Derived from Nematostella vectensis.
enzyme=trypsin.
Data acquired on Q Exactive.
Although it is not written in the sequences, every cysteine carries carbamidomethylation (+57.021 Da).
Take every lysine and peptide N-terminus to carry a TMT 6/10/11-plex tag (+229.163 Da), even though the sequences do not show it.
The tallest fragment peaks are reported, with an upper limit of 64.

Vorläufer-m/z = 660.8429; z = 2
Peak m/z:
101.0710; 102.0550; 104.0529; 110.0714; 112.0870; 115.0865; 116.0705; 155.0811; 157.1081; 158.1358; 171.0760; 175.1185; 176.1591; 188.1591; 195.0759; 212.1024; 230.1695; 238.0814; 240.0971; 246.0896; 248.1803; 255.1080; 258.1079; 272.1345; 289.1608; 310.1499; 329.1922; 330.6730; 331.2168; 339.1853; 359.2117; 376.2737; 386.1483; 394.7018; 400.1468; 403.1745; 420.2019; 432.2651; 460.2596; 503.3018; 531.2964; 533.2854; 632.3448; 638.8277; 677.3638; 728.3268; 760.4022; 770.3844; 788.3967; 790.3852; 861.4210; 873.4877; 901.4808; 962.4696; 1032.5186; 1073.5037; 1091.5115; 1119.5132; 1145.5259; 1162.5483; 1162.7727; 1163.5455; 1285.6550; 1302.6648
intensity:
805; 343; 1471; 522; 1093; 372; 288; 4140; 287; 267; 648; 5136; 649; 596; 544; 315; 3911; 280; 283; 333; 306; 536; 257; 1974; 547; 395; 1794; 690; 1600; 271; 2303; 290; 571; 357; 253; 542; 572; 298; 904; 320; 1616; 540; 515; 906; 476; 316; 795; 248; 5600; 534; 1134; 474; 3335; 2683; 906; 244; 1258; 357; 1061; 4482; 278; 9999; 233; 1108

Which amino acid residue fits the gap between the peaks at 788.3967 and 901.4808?
They sit 113.0841 apart, and that matches leucine or isoleucine (L/I) (residue mass 113.0841).

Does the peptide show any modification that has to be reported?
Negative.

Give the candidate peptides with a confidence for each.
ETAEQLMNR
ID confidence: 0.99

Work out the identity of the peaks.
101.0710 Q immonium, 102.0550 E immonium, 104.0529 M immonium, 112.0870 R-NH3 immonium, 157.1081 y1-H2O, 175.1185 y1, 230.1695 whole tag, 240.0971 int(EQ-H2O), 246.0896 int(MN), 258.1079 int(EQ), 272.1345 y2-NH3, 289.1608 y2, 331.2168 a1, 359.2117 b1, 403.1745 y3-NH3, 420.2019 y3, 432.2651 a2, 460.2596 b2, 503.3018 a3, 531.2964 b3, 533.2854 y4, 760.4022 a5, 770.3844 b5-H2O, 788.3967 b5, 790.3852 y6, 861.4210 y7, 873.4877 a6, 901.4808 b6, 962.4696 y8, 1032.5186 b7